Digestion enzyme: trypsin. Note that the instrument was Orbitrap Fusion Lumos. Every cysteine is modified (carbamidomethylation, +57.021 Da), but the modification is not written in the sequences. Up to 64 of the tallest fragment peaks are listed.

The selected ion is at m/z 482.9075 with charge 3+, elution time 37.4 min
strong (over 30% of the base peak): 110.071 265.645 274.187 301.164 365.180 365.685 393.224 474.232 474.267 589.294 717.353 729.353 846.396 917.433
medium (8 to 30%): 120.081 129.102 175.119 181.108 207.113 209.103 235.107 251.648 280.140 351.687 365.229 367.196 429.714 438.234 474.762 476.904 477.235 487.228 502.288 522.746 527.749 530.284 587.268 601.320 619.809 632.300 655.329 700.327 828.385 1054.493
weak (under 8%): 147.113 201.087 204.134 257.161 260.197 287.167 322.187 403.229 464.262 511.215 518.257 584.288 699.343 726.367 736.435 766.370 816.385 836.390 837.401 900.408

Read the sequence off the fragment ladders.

Precursor m/z 482.9075, charge 3+, neutral mass 1445.701 Da.

Beginning at water plus a proton (19.018), read the y ions from the C-terminus:
y1 175.119: +156.101 = R
y2 274.187: +99.068 = V
y3 403.229: +129.042 = E
y4 474.267: +71.038 = A
y5 589.294: +115.027 = D
y6 717.353: +128.059 = Q
y7 846.396: +129.043 = E
y8 917.433: +71.037 = A
y9 1054.493: +137.060 = H
Between the last y ion and the whole peptide (MH+): 392.21 = a stretch that the mass alone does not identify

b series | from N-terminus | start H+ (1.007):
b2 209.103: +208.096 = a gap that may be A + H (this step gives no order)
b3 280.140: +71.037 = A
b4 393.224: +113.084 = L/I
b5 530.284: +137.060 = H
b6 601.320: +71.036 = A

Result: [gap 208.096]ALHAEQDAEVR, incomplete where a mass is shown. I and L are not distinguished.

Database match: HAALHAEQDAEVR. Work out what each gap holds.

208.096 = HA (calculated 208.096)
Its calculated mass is 1445.701 Da, and the precursor gives 1445.701.

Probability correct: 0.99
Annotation: {"immonium H": 110.071, "y1": 175.119, "a2": 181.108, "int. AE": 201.087, "b2": 209.103, "y2-NH3": 257.161, "b5(2+)": 265.645, "y2": 274.187, "b3": 280.140, "b6(2+)": 301.164, "int. ALH": 322.187, "a4": 365.229, "b7(2+)": 365.685, "b4": 393.224, "y3": 403.229, "b8(2+)": 429.714, "y4": 474.267, "parent-H2O(3+)": 476.904, "parent-NH3(3+)": 477.235, "b9(2+)": 487.228, "a5": 502.288, "b10(2+)": 522.746, "y9(2+)": 527.749, "b5": 530.284, "y10(2+)": 584.288, "b11(2+)": 587.268, "y5": 589.294, "b6": 601.320, "y11(2+)": 619.809, "y12(2+)": 655.329, "y6-H2O": 699.343, "y6-NH3": 700.327, "y6": 717.353, "y7-H2O": 828.385, "y7": 846.396, "y8-NH3": 900.408, "y8": 917.433, "y9": 1054.493}